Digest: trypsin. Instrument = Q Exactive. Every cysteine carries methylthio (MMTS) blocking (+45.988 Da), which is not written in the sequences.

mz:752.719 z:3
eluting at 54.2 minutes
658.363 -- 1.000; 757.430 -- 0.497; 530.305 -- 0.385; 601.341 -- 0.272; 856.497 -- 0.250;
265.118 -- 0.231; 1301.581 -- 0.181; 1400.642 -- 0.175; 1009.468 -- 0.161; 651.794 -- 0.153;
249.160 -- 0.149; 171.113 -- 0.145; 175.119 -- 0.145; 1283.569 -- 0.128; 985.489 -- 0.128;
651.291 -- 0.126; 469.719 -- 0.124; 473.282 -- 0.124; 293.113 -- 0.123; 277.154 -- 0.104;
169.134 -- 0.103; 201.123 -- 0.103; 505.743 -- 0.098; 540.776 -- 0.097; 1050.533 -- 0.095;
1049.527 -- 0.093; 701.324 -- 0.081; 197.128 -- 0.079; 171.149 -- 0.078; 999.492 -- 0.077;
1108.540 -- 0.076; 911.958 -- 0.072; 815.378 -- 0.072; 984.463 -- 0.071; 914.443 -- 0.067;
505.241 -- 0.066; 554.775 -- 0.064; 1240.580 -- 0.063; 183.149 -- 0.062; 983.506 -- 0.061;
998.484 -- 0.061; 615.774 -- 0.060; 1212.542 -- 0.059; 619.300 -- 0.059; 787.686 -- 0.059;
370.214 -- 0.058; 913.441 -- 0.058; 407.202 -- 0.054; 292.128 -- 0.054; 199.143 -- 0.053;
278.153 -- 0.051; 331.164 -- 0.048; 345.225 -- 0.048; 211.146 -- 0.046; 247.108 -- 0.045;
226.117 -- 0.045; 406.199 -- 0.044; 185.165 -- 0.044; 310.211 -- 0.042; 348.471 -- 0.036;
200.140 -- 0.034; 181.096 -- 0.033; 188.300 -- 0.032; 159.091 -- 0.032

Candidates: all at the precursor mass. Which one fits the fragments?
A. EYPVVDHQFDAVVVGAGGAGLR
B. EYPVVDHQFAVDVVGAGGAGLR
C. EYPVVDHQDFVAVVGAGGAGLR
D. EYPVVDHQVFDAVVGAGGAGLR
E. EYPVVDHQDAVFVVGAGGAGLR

A, sequence EYPVVDHQFDAVVVGAGGAGLR. Counting the matched b and y ions gives 13 for A, 10 for B, 11 for C, 10 for D and 10 for E.

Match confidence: 99%
Peak annotations:
- internal-PV-CO, 169.134
- internal-AV, 171.113
- internal-VV-CO, 171.149
- y1, 175.119
- internal-PV, 197.128
- internal-VV, 199.143
- a2, 265.118
- b2, 293.113
- y3, 345.225
- y5, 473.282
- y6, 530.305
- y7, 601.341
- b10^2+, 615.774
- b11^2+, 651.291
- b11^2+ isotope, 651.794
- y8, 658.363
- y9, 757.430
- y10, 856.497
- b10-H2O, 1212.542
- b11-H2O, 1283.569
- b11, 1301.581
- b12, 1400.642